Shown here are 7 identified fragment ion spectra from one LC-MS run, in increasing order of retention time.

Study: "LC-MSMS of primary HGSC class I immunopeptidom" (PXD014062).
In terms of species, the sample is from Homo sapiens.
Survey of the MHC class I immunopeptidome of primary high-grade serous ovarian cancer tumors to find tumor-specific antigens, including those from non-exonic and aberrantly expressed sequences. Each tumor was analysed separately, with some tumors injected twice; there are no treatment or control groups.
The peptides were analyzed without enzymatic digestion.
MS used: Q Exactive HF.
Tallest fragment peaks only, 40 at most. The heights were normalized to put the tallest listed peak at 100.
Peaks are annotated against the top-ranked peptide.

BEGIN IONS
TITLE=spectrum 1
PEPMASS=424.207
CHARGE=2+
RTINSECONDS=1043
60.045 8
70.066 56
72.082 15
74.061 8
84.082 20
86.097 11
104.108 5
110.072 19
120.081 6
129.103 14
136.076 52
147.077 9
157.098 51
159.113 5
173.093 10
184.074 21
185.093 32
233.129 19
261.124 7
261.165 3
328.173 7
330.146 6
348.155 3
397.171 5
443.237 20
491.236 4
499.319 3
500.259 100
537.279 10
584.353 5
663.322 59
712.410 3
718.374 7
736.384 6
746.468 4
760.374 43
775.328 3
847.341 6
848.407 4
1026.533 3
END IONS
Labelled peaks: y2 +PG (173.09), y5 +GGR (443.24), y6 +G (500.26), y7 +Y (663.32), y8 +P (760.37), b2 +SP (185.09), b3 +Y (348.16), b3-H2O (330.15), a1 (60.05), a2 (157.10), internal PY-CO (233.13), internal PY (261.12), internal GGGR (328.17), imm. P (70.07), imm. Y (136.08)
What it could be:
- SPYGGGRPG (firm, 99%)
PTMs: none | Molecular formula: C36H54N12O12 | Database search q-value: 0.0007 | Protein: Small ribosomal subunit protein uS4 (RPS9, P46781) | Taxon: Homo sapiens

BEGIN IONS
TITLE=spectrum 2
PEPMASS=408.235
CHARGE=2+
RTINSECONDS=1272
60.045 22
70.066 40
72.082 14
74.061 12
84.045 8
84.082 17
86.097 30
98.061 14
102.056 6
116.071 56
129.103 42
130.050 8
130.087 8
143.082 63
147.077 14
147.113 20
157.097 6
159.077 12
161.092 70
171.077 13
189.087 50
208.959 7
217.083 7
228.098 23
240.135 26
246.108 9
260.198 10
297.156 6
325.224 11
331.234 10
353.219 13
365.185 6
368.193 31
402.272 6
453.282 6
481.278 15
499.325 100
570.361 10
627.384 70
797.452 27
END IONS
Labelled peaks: y1 +K (147.11), y2 +I (260.20), y3 +A (331.23), y4 +A (402.27), y5 +P (499.33), y6 +A (570.36), y7 +G (627.38), b2 +ST (189.09), b3 +G (246.11), y1-H2O (129.10), y1-NH3 (130.09), b2-H2O (171.08), b3-H2O (228.10), a1 (60.05), a2 (161.09), internal AA (143.08), internal TG (159.08), internal APA (240.14), internal GAPA (297.16), internal PAAI (353.22), imm. P (70.07), imm. T (74.06), imm. K-NH3 (84.08), imm. L/I (86.10)
What it could be:
- STGAPAAIK (firm, 99%)
PTMs: none | Molecular formula: C35H62N10O12 | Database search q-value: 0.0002 | Protein: Macrophage-capping protein (CAPG, P40121) | Taxon: Homo sapiens

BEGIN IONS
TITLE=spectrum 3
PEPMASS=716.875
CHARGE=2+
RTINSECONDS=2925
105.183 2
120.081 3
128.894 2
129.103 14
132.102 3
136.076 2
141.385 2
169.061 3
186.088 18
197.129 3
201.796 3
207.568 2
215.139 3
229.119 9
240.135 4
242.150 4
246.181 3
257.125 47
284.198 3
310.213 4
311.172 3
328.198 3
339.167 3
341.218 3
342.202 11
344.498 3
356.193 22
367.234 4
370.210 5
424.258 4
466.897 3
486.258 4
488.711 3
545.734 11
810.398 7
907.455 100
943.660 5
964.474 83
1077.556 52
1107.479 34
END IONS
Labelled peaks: y8 (810.40), y9 +P (907.46), y10 +G (964.47), y11 +I (1077.56), b2 +GQ (186.09), b3 +A (257.13), b4 +V (356.19), b2-NH3 (169.06), b4-NH3 (339.17), a4 (328.20), internal AVI (284.20), internal AVIG (341.22), internal VIGP (367.23), imm. Y (136.08)
What it could be:
- GQAVIGPPGSGKTTY (good, 90%)
PTMs: none | Molecular formula: C63H101N17O21 | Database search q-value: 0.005 | Protein: GPN-loop GTPase 2 (GPN2, Q9H9Y4) | Taxon: Homo sapiens

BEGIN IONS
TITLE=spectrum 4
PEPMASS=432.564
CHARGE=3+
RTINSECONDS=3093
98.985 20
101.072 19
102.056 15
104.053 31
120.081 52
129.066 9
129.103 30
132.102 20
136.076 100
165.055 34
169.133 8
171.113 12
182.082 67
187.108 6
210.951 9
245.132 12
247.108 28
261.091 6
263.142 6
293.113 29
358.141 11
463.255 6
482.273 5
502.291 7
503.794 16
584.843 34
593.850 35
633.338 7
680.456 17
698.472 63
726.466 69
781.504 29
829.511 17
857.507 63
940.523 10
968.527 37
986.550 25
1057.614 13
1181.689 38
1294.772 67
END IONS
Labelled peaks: y1 +Y (182.08), b6 (726.47), b7 +M (857.51), b8 +E (986.55), y2-NH3 (293.11), b8-H2O (968.53), a6 (698.47), a7 (829.51), imm. Q (101.07), imm. E (102.06), imm. M (104.05), imm. Y (136.08)
What it could be:
- KLRNTIMEQY (good, 90%)
PTMs: none | Molecular formula: C56H94N16O17S | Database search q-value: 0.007 | Protein: Interferon-induced helicase C domain-containing protein 1 (IFIH1, Q9BYX4) | Taxon: Homo sapiens

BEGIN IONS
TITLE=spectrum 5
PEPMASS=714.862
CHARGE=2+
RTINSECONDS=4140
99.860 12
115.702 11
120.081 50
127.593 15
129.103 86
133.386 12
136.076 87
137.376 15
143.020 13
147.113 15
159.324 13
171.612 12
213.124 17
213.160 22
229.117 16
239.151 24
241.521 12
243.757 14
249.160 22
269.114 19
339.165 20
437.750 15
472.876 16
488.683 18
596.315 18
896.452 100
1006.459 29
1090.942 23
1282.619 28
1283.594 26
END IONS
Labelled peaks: y1 +K (147.11), y7 (896.45), b8 (1006.46), b10 +YL (1282.62), y1-H2O (129.10), y10-NH3 (1283.59), b2-H2O (239.15), imm. F (120.08), imm. Y (136.08)
What it could be:
- KQFEPNDFYLK (good, 90%)
PTMs: none | Molecular formula: C68H97N15O19 | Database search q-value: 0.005 | Protein: Activity-dependent neuroprotector homeobox protein (ADNP, Q9H2P0) | Taxon: Homo sapiens

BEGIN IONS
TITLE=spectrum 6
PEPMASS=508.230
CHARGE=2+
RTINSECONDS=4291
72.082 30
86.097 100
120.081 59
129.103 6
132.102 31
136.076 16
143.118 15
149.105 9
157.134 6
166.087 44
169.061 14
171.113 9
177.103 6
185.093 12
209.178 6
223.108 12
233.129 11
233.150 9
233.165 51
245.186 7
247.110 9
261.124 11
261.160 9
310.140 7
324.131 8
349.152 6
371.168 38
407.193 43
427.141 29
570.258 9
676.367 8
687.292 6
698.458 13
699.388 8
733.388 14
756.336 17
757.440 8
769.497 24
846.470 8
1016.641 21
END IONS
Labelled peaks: y1 +F (166.09), y2 +G (223.11), y3 +S (310.14), y4 +P (407.19), y5 +Y (570.26), b3 +GQY (349.15), b2-NH3 (169.06), imm. F (120.08), imm. Y (136.08)
What it could be:
- GQYPYPSGF (firm, 99%)
PTMs: none | Molecular formula: C49H62N10O14 | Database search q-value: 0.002 | Protein: Annexin A7 (ANXA7, P20073) | Taxon: Homo sapiens

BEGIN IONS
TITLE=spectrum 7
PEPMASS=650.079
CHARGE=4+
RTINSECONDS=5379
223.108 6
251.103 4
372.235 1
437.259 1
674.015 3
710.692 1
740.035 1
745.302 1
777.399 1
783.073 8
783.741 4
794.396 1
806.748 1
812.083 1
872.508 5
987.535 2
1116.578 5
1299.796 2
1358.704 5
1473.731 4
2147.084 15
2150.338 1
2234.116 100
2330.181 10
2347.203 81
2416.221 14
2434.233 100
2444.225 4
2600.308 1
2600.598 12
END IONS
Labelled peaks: y7++ (372.24), y8 +E (872.51), y9 +D (987.54), y10 +E (1116.58), y12 +EL (1358.70), y13 +D (1473.73), y18 (2147.08), y19 +S (2234.12), y20 +I (2347.20), y20+++ (783.07), y21 +S (2434.23), y21+++ (812.08), b2 +YS (251.10), y20-NH3 (2330.18), y21-H2O (2416.22), a2 (223.11)
What it could be:
- YSISQERFLDELEDEAKAARAR (good, 90%)
PTMs: none | Molecular formula: C111H177N33O39 | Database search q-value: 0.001 | Protein: Cytochrome c oxidase assembly factor 3 homolog, mitochondrial (COA3, Q9Y2R0) | Taxon: Homo sapiens